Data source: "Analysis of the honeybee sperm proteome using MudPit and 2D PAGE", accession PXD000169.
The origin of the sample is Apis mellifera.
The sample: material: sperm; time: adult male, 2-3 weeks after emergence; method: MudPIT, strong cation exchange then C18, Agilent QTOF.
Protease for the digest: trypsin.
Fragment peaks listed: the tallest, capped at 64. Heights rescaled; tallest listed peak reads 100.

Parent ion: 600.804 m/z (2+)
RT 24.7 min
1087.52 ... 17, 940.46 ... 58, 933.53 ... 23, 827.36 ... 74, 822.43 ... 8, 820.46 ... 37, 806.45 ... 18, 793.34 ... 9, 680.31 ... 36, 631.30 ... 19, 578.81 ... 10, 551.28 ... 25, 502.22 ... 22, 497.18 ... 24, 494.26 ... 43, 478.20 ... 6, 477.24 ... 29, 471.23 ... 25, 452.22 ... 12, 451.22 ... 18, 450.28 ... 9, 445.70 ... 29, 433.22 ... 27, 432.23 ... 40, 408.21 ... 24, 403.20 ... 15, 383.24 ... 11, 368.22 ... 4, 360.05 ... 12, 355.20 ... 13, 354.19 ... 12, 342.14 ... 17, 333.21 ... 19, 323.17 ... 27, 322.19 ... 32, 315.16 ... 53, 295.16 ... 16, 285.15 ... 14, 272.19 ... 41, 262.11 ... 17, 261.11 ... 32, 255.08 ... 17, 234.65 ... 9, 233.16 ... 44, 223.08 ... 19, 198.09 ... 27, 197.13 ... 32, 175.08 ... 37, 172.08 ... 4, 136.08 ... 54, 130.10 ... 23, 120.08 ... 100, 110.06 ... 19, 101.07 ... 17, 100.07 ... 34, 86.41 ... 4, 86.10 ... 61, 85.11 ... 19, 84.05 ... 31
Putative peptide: LFIFNDEFR - secure, 99%
PTMs: none; Calculated monoisotopic mass: 1199.5975 Da; From protein: Multiple inositol polyphosphate phosphatase 1 (100578307, A0A7M7G9X0); Protein positions: 224-232; Taxon: Apis mellifera; Observed mass: 1199.593 Da; Peptide ends: one end was not made by the enzyme; Residues the ladder does not order: N5-D6, F8-R9
Ion assignments: 86.10 is imm(L/I), 120.08 is imm(F), 233.16 is a2, 322.19 is y2, 433.22 is y3-H2O, 451.22 is y3, 680.31 is y5, 827.36 is y6, 940.46 is y7, 1087.52 is y8